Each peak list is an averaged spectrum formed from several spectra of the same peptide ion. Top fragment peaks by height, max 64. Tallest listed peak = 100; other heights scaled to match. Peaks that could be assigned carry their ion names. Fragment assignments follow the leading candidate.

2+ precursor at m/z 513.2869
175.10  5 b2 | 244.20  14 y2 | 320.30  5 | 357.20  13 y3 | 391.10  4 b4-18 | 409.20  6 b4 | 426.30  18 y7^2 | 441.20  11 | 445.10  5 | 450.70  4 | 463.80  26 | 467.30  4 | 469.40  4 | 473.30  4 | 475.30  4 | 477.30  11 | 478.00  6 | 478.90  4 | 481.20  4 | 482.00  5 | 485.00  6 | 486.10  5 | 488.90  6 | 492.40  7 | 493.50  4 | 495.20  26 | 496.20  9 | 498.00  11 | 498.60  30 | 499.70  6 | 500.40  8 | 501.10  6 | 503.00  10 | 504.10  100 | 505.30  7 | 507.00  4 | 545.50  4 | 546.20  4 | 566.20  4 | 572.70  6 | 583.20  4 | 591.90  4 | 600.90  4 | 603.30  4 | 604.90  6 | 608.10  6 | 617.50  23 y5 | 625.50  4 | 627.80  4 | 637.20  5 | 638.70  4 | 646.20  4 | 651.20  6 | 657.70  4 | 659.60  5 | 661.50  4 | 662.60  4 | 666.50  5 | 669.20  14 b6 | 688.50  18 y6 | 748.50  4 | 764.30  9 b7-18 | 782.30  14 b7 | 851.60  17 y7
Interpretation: SSYAIFIPK, near certain
Formula: C50H76N10O13
Theoretical neutral mass: 1024.5593 Da
Matched intensity: 26%
Source protein: DIS3-like exonuclease 2 (dis32, O14040)
Stretches of unproven order: I5-F6, P8-K9

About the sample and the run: Organism: Schizosaccharomyces pombe. The peptide ions were fragmented by CID. Expect fragment mass errors of up to 0.5 m/z.